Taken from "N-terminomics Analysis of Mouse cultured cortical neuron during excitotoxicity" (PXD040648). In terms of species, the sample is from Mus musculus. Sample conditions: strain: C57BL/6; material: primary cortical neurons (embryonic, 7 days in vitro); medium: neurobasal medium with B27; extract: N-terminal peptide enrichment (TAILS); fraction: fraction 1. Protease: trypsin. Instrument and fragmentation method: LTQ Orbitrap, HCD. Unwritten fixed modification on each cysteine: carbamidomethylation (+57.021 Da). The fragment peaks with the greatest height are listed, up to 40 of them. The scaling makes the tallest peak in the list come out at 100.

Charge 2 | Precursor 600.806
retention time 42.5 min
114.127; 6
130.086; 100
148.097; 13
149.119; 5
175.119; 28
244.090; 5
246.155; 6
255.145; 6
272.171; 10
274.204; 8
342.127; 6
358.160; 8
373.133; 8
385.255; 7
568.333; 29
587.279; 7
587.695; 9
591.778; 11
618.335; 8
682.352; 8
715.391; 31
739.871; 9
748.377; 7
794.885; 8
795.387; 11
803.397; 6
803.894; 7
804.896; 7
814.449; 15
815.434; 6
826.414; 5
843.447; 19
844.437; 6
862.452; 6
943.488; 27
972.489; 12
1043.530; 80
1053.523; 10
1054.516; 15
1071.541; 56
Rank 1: (me2)-EAEQPCLVAR, 0.90
Molecular formula: C50H85N15O17S
Explained intensity: 47%
Bonds covered: 7 of 9
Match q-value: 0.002
Source protein: Opioid growth factor receptor (Ogfr, Q99PG2)
Protein positions: 411-420
Precursor neutral mass: 1199.597 Da
Residues whose order the peaks leave open: C6-V8
Assigned peaks: {"a1": 130.086, "y1": 175.119, "y2": 246.155, "b3": 358.160, "y5": 618.335, "y6": 715.391, "y7-NH3": 826.414, "y7": 843.447, "y8": 972.489, "y9": 1043.530}